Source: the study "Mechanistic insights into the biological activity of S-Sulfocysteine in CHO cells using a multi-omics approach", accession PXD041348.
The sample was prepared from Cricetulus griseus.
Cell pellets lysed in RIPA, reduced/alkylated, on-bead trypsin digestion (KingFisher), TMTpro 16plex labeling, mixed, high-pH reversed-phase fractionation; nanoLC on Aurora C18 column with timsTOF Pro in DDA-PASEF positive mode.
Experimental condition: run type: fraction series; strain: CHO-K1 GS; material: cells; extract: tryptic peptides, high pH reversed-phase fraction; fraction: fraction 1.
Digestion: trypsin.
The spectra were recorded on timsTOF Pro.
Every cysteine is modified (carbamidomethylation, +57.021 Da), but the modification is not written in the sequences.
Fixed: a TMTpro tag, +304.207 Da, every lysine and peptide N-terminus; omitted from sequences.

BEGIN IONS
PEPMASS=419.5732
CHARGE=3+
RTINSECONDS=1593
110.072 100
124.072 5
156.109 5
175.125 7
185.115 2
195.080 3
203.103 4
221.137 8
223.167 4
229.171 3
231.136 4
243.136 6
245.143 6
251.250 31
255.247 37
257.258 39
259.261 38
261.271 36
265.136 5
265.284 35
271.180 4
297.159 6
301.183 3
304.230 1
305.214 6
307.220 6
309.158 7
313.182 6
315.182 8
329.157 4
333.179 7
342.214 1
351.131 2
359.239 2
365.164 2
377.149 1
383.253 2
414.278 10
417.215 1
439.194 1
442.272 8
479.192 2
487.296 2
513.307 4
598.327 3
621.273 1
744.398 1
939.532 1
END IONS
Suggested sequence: HAEQQALR (98%)
Modified residues: only the fixed ones | Precursor mass error: +1.6 ppm | Intensity explained: 29% | Taxon: Cricetulus griseus | Observed mass: 1255.698 Da
Labelled peaks: 359.239 y3, 487.296 y4, 744.398 y6, 442.272 b1, 513.307 b2, 342.214 y3-NH3, 598.327 y5-NH3, 414.278 a1, 110.072 H immonium, 305.214 tag ion